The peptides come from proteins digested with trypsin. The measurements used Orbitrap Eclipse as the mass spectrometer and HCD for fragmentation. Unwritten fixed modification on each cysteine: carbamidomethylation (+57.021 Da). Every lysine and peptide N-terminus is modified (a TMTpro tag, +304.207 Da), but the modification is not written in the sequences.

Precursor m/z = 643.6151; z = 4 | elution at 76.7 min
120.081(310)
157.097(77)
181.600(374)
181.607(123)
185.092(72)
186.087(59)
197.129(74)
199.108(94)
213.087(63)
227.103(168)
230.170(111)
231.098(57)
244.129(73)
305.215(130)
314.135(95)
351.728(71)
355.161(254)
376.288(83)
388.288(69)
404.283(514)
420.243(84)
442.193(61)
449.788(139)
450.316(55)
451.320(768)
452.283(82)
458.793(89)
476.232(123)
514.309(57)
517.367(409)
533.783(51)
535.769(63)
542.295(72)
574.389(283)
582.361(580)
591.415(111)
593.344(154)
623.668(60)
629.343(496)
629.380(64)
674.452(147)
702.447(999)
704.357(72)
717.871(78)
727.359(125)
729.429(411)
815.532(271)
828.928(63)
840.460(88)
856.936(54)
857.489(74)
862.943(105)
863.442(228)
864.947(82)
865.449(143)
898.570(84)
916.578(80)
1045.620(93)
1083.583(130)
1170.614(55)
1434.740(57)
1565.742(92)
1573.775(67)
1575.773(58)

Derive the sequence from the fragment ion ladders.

In neutral form, the 4+ precursor at m/z 643.6151 has a mass of 2570.431 Da.

y ions: C-terminus first, starting mass water plus a proton (19.018):
y1 451.320: +432.302 = K(+304.21)
y2 582.361: +131.041 = M
y3 729.429: +147.068 = F
y4 857.489: +128.060 = Q
y6 1083.583: +226.094 = a gap (could be E + P, in either order)
y7 1170.614: +87.031 = S
The gap from the last y ion to the whole peptide (MH+) is 1400.82, which corresponds to residues not identified by this step

The b series is read from the N-terminus and starts from a proton (1.007):
b1 404.283: +403.276 = V with the terminal +304.21
b2 517.367: +113.084 = L/I
b3 574.389: +57.022 = G
b4 702.447: +128.058 = Q
b5 815.532: +113.085 = L/I
b6 916.578: +101.046 = T
b7 1045.620: +129.042 = E

Given the precursor mass, the b ion at 1045.620 and the y ion at 1170.614 break bonds that are 356.21 apart: residues not identified by this step

Together the steps give VLGQLTE[356.21 Da]S[226.094 Da]QFMK, with each open stretch written as its mass. L = Leu or Ile.

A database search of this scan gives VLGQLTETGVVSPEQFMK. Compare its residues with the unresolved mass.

- TGVV: calculated 356.206, observed 356.21
- PE: calculated 226.095, observed 226.094
Peptide mass: 2570.428 Da (calculated).

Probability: 0.99
Fragment assignments: 451.320 [y1], 582.361 [y2], 729.429 [y3], 857.489 [y4], 1083.583 [y6], 542.295 [y6^2], 1170.614 [y7], 404.283 [b1], 517.367 [b2], 574.389 [b3], 702.447 [b4], 815.532 [b5], 916.578 [b6], 1045.620 [b7], 840.460 [y4-NH3], 533.783 [y6-NH3^2], 898.570 [b6-H2O], 376.288 [a1], 674.452 [a4], 157.097 [GV internal], 185.092 [SP internal], 186.087 [GQ internal], 199.108 [PE-CO internal], 213.087 [TE-H2O internal], 227.103 [PE internal], 231.098 [TE internal], 314.135 [SPE internal], 355.161 [PEQ internal], 442.193 [SPEQ internal], 120.081 [immonium F], 305.215 [whole tag]